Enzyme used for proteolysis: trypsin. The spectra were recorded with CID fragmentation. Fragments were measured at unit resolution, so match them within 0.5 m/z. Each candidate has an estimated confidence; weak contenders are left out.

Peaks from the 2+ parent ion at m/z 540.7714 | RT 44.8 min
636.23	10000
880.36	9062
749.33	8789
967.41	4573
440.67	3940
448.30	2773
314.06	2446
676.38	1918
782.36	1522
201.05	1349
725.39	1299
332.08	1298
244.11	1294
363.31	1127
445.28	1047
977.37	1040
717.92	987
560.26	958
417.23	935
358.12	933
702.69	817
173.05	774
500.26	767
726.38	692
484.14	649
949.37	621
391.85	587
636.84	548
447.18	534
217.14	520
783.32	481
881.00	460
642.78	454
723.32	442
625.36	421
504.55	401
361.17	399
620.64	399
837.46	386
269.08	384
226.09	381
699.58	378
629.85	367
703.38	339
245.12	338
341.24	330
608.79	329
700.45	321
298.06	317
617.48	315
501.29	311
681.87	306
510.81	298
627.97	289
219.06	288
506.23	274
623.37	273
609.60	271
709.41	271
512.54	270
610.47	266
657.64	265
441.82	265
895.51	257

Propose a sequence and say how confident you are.
ISMLDYNPK
Assignment confidence: confident
Other candidates: none close

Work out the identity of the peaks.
{"y5": 636.23, "y7": 880.36, "y6": 749.33, "y8": 967.41, "y7(2+)": 440.67, "b3-H2O": 314.06, "b2": 201.05, "b3": 332.08, "y2": 244.11, "b4": 445.28, "b5": 560.26, "a4": 417.23, "y3": 358.12, "a2": 173.05, "y8(2+)": 484.14, "y8-H2O": 949.37, "b6": 723.32, "b7": 837.46, "y2-H2O": 226.09}

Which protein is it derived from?
Noelin (Olfm1, O88998, Mus musculus), residues 449 to 457 (not unique: other genes encoding it, 1).

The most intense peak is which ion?
m/z 636.23 is assigned as y5, that is, the last 5 residues (DYNPK), charge 1+.